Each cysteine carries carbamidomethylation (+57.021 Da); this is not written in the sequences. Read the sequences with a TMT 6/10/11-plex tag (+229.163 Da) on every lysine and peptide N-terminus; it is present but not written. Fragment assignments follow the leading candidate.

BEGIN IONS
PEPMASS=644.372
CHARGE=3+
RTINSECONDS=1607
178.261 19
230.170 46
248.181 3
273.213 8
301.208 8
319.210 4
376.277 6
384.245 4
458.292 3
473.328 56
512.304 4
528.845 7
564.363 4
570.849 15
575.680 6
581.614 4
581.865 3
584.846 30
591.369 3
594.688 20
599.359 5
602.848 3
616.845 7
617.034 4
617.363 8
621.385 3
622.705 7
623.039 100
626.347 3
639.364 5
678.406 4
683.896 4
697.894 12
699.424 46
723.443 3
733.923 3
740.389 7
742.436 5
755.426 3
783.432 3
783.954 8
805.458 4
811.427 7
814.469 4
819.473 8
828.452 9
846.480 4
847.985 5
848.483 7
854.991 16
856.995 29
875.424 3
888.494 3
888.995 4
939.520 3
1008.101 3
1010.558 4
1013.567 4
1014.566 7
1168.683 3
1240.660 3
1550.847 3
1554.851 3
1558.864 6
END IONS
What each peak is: 623.039 = precursor-CH4SO+++, 473.328 = y2, 699.424 = y4, 230.170 = intact tag, 273.213 = a1, 301.208 = b1, 811.427 = b6-CH4SO, 616.845 = b7++, 528.845 = y5++, 740.389 = b5-CH4SO, 376.277 = y1, 742.436 = y9++, 678.406 = y8++, 564.363 = y6++, 384.245 = b2-CH4SO, 512.304 = b3-CH4SO, 621.385 = y7++, 1168.683 = b7-CH4SO, 626.347 = b4-CH4SO, 733.923 = y9-NH3++, 875.424 = b6
Matches: {"AM[Oxidation]QNNAKPEPK": 0.99}
Chemical formula: C75[13C]12H146N19[15N]3O24S | Calculated monoisotopic mass: 1930.0915 Da | Intensity explained: 53% | Bonds covered: 9 of 10 | Protein: Proteasomal ubiquitin receptor ADRM1 (Adrm1, G3HGW5)

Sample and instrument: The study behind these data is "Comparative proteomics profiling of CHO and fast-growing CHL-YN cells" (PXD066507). The specimen is from Cricetulus griseus. Conditions of this sample: tmt channels: CHO-K1-IgG cells, CHL-YN-IgG cells, lung tissue (triplicates); fraction: 12. Digestion enzyme: trypsin. Fragmentation: HCD; instrument: Orbitrap Fusion Lumos.